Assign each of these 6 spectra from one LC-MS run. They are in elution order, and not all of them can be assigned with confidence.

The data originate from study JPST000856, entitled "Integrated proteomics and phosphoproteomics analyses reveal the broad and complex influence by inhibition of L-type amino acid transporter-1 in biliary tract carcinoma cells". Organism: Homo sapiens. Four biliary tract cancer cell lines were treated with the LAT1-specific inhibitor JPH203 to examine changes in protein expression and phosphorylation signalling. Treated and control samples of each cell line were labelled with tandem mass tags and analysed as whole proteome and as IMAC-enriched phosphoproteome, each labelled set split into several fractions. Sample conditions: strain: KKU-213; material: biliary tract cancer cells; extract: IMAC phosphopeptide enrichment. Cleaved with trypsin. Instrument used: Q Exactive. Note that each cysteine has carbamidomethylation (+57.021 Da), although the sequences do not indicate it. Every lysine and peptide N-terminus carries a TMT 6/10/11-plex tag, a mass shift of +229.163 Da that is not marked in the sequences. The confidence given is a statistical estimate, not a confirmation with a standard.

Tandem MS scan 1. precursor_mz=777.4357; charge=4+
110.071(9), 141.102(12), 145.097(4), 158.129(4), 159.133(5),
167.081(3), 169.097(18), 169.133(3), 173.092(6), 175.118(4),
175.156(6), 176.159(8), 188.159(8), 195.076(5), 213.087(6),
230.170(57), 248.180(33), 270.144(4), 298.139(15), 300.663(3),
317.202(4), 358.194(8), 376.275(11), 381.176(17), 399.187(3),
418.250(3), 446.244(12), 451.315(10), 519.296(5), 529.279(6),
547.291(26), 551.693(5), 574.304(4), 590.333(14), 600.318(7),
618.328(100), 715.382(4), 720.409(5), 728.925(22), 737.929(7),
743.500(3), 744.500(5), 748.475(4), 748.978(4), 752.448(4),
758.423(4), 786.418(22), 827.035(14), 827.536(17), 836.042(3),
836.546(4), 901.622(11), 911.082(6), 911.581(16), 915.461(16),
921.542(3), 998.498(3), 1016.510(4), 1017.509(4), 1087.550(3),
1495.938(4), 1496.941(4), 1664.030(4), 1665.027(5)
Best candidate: SETAPAETATPAPVEKS[+79.9663]PAKK
How sure: probable, 90%
Other candidates: SETAPAETAT[+79.9663]PAPVEKSPAKK (outside chance, 5%)
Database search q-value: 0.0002; From protein: Histone H1.5 (H1-5, P16401); Residues the ladder does not order: T10-S17, P18-K20
Fragment assignments, assuming the first:
376.275 → y1
901.622 → y4
451.315 → y4++
317.202 → b1
446.244 → b2
547.291 → b3
618.328 → b4
715.382 → b5
786.418 → b6
915.461 → b7
1016.510 → b8
1087.550 → b9
827.035 → y9-H3PO4++
911.082 → y11-H3PO4++
529.279 → b3-H2O
600.318 → b4-H2O
998.498 → b8-H2O
418.250 → a2
519.296 → a3
590.333 → a4
758.423 → a6
141.102 → int AP-CO
145.097 → int TA-CO
169.097 → int AP
173.092 → int TA
270.144 → int TAP
298.139 → int PAE
399.187 → int ETAP
230.170 → tag ion
827.536 → y9-H3PO4++ isotope
1017.509 → b8 isotope

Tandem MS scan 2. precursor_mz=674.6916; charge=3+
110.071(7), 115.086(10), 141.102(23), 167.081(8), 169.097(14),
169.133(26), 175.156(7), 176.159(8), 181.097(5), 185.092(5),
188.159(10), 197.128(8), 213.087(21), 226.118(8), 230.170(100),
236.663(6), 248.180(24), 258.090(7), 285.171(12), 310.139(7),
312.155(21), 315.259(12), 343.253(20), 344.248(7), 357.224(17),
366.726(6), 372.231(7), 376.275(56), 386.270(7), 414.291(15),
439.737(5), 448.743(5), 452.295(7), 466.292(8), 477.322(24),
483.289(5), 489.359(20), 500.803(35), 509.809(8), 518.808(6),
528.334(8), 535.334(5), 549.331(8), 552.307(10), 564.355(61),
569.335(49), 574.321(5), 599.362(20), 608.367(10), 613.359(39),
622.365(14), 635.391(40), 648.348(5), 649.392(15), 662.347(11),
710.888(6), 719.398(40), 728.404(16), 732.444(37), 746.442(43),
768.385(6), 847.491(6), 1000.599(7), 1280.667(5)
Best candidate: RNS[+79.9663]PPNSLTPCLK
How sure: secure, 98%
Other candidates: nothing close
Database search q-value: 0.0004; From protein: Inner nuclear membrane protein Man1 (LEMD3, Q9Y2U8); Residues the ladder does not order: N2-L8
Fragment assignments:
376.275 → y1
489.359 → y2
649.392 → y3
746.442 → y4
847.491 → y5
386.270 → b1
483.289 → b2-NH3
569.335 → b3-H3PO4
285.171 → b3-H3PO4++
230.170 → tag ion

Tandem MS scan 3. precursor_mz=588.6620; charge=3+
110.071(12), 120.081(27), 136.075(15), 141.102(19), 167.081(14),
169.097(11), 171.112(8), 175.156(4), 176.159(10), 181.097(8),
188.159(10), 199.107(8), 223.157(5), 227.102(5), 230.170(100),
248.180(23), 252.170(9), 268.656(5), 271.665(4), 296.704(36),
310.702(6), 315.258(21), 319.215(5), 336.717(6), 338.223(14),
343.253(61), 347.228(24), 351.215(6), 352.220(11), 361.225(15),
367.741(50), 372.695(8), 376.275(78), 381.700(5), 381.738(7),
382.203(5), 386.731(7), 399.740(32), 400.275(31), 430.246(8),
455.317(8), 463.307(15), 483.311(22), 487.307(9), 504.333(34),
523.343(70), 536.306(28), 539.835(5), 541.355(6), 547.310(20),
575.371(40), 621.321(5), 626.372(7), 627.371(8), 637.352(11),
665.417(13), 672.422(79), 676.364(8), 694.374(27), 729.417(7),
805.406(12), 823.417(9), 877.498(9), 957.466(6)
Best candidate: LPT[+79.9663]PTSSVPAQK
How sure: probable, 90%
Other candidates: LPTPT[+79.9663]SSVPAQK (outside chance, 5%)
From protein: WW domain-containing adapter protein with coiled-coil (WAC, Q9BTA9); Residues the ladder does not order: P2-T3, P4-V8
Fragment assignments, assuming the first:
376.275 → y1
504.333 → y2
575.371 → y3
672.422 → y4
336.717 → y4++
343.253 → b1
621.321 → b3
487.307 → y2-NH3
523.343 → b3-H3PO4
315.258 → a1
230.170 → tag ion

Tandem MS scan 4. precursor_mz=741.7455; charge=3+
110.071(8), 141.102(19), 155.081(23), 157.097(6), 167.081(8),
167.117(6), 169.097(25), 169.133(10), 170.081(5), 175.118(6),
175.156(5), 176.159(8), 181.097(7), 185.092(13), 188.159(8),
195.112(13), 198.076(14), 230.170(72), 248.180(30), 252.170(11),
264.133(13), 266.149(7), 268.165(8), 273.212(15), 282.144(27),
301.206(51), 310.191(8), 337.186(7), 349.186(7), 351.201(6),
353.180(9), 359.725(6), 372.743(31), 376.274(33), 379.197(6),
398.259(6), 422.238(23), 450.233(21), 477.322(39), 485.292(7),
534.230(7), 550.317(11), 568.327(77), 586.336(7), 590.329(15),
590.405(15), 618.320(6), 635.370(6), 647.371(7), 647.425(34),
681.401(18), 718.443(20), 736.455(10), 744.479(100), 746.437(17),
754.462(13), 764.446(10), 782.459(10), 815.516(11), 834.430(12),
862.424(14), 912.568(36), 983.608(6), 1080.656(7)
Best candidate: APST[+79.9663]PVPPSPAPAPGLTK
How sure: probable, 90%
Other candidates: APSTPVPPS[+79.9663]PAPAPGLTK (outside chance, 5%)
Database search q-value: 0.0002; From protein: Microspherule protein 1 (MCRS1, Q96EZ8); Residues the ladder does not order: T4-V6, P7-S9
Fragment assignments, assuming the first:
376.274 → y1
477.322 → y2
590.405 → y3
647.425 → y4
744.479 → y5
372.743 → y5++
815.516 → y6
912.568 → y7
983.608 → y8
1080.656 → y9
681.401 → y12++
301.206 → b1
398.259 → b2
485.292 → b3
862.424 → b6
568.327 → b4-H3PO4
764.446 → b6-H3PO4
273.212 → a1
834.430 → a6
141.102 → int PA-CO
155.081 → int PG
157.097 → int PS-CO
167.081 → int PS-H2O
167.117 → int PP-CO
169.097 → int PA
185.092 → int PS
195.112 → int PP
264.133 → int PPS-H2O
266.149 → int PAP
268.165 → int PGL
282.144 → int PPS
337.186 → int PAPA
353.180 → int PSPA
379.197 → int PPSP
450.233 → int PPSPA
230.170 → tag ion

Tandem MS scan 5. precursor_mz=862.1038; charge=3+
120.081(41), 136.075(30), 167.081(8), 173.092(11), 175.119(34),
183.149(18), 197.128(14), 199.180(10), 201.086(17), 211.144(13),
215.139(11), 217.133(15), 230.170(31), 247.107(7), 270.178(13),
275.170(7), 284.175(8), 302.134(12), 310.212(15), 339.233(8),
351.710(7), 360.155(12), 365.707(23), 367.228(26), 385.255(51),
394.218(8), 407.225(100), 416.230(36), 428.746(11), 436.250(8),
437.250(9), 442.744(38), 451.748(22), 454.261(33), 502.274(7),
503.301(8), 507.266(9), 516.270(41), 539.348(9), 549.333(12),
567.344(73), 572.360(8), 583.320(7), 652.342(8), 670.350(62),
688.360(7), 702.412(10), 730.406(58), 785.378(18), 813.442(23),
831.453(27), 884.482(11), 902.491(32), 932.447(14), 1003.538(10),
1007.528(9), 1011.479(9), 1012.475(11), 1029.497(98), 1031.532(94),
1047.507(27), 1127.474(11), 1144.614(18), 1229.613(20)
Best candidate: HSLYTAELITVPFDSES[+79.9663]PIR
How sure: probable, 95%
Other candidates: HSLYTAELITVPFDS[+79.9663]ESPIR (outside chance, 5%)
From protein: ATPase family AAA domain-containing protein 5 (ATAD5, Q96QE3); Residues the ladder does not order: I9-V11, P12-S17, P18-I19
Fragment assignments, assuming the first:
175.119 → y1
385.255 → y3
1127.474 → y9
367.228 → b1
454.261 → b2
567.344 → b3
284.175 → b3++
730.406 → b4
365.707 → b4++
831.453 → b5
416.230 → b5++
902.491 → b6
451.748 → b6++
1031.532 → b7
516.270 → b7++
1144.614 → b8
583.320 → y5-H3PO4
670.350 → y6-H3PO4
785.378 → y7-H3PO4
932.447 → y8-H3PO4
1029.497 → y9-H3PO4
1229.613 → y11-H3PO4
436.250 → b2-H2O
549.333 → b3-H2O
275.170 → b3-H2O++
813.442 → b5-H2O
407.225 → b5-H2O++
884.482 → b6-H2O
442.744 → b6-H2O++
507.266 → b7-H2O++
339.233 → a1
539.348 → a3
702.412 → a4
1003.538 → a7
173.092 → int TA
183.149 → int PI-CO
197.128 → int VP
201.086 → int AE
211.144 → int PI
215.139 → int IT
302.134 → int TAE
360.155 → int PFD
120.081 → imm F
136.075 → imm Y
230.170 → tag ion

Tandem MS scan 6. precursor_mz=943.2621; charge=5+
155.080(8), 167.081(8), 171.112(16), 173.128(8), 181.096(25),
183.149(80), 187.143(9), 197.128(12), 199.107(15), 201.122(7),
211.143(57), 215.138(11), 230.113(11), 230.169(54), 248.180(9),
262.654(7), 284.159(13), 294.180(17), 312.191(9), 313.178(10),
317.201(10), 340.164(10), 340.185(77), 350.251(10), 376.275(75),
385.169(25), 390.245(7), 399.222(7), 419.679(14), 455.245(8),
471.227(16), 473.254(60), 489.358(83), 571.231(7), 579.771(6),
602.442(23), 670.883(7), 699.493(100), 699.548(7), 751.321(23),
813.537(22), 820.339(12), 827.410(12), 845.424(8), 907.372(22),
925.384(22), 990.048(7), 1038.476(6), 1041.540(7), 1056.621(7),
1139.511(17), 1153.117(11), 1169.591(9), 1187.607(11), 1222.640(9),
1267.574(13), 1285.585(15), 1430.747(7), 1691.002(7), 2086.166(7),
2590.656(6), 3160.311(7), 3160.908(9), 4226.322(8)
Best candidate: SSS[+79.9663]PTSSLTQPIEMPTLSSS[+79.9663]PTEERPTVGPGQQDNPLLK
How sure: outside chance, 35%
Other candidates: SS[+79.9663]SPTSSLTQPIEMPTLSSS[+79.9663]PTEERPTVGPGQQDNPLLK (outside chance, 10%); SSS[+79.9663]PTSSLTQPIEMPTLS[+79.9663]SSPTEERPTVGPGQQDNPLLK (outside chance, 10%); SSS[+79.9663]PTSSLTQPIEMPTLSS[+79.9663]SPTEERPTVGPGQQDNPLLK (outside chance, 10%); something unlisted (outside chance, 35%)
Fragment assignments, assuming the first:
376.275 → y1
489.358 → y2
602.442 → y3
699.493 → y4
350.251 → y4++
813.537 → y5
1056.621 → y7
1153.117 → y19++
317.201 → b1
571.231 → b3
1285.585 → b10
473.254 → b3-H3PO4
751.321 → b5-H2O
845.424 → b7-H3PO4
925.384 → b7-H2O
1038.476 → b8-H2O
1139.511 → b9-H2O
1187.607 → b10-H3PO4
1267.574 → b10-H2O
155.080 → int GP
171.112 → int PT-CO
173.128 → int SL-CO
181.096 → int PT-H2O
183.149 → int PI-CO
187.143 → int LT-CO
197.128 → int LT-H2O
199.107 → int PT
201.122 → int SL
211.143 → int PI
215.138 → int LT
230.113 → int TQ
294.180 → int PTL-H2O
312.191 → int PTL
340.185 → int PIE
399.222 → int PTLS
471.227 → int PIEM
230.169 → tag ion